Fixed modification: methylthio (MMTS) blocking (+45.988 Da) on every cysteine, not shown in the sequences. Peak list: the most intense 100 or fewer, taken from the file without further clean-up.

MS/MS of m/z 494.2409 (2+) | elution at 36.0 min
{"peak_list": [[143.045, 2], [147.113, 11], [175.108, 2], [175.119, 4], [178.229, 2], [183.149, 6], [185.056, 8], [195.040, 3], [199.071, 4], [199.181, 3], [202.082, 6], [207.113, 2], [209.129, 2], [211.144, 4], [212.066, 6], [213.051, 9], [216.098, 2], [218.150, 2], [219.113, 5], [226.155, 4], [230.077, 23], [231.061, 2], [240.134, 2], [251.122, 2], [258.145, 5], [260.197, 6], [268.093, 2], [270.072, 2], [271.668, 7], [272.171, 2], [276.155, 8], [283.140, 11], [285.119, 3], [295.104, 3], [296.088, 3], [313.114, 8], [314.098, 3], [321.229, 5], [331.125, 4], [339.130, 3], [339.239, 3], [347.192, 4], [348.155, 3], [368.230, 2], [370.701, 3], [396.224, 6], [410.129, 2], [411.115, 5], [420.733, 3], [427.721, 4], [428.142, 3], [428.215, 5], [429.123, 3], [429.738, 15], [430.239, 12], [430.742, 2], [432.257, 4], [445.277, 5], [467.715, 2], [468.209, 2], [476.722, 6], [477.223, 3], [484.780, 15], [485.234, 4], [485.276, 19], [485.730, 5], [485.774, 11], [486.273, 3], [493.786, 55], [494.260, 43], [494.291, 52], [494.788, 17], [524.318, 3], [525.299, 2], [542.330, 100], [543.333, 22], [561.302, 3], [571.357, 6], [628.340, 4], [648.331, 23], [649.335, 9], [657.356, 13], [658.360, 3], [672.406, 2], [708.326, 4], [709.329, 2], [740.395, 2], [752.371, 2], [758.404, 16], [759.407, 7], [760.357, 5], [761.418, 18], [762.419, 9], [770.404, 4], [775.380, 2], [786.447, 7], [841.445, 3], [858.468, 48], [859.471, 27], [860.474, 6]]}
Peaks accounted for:
* 147.11 = y1 +K
* 260.20 = y2 +L
* 445.28 = y4 +GQ
* 542.33 = y5 +P
* 271.67 = y5²⁺
* 657.36 = y6 +D
* 758.40 = y7 +T
* 230.08 = b2 +DN
* 331.13 = b3 +T
* 525.30 = y5-NH3
* 740.40 = y7-H2O
* 370.70 = y7-H2O²⁺
* 427.72 = y8-H2O²⁺
* 428.22 = y8-NH3²⁺
* 212.07 = b2-H2O
* 213.05 = b2-NH3
* 313.11 = b3-H2O
* 314.10 = b3-NH3
* 428.14 = b4-H2O
* 429.12 = b4-NH3
* 202.08 = a2
* 485.23 = p-H2O²⁺
* 485.73 = p-NH3²⁺
* 216.10 = internal NT
* 283.14 = internal PGQ
* 396.22 = internal PGQL
* 272.17 = y5²⁺ iso1
* 543.33 = y5 iso1
* 658.36 = y6 iso1
* 759.41 = y7 iso1
Peptide call: DNTDPGQLK, 0.99
Mods: none
Calculated mass: 986.4669 Da
Explained intensity: 35%
Backbone bonds with an ion: 6 of 8
Species: Mus musculus
Order taken from the database: D1-N2, G6-Q7
Probable co-eluting peptide: KPLSESLGR (2+), giving y1 175.12, b2 226.16, b3 339.24, y4 432.26, y5 561.30, y6 648.33, y7 761.42, y8 858.47

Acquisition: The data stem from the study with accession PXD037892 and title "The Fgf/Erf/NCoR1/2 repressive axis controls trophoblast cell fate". Species of origin: Mus musculus. The sample: strain: TSGFP trophoblast stem cell line; material: trophoblast stem cells; genotype: Tbl1x-3xFlag overexpression; treatment: PD0325901; dose: 3 µM; extract: anti-FLAG co-immunoprecipitation of nuclear extract, on-bead digest; method: Orbitrap Fusion Lumos. The protease here was trypsin. Ion dissociation was performed by HCD.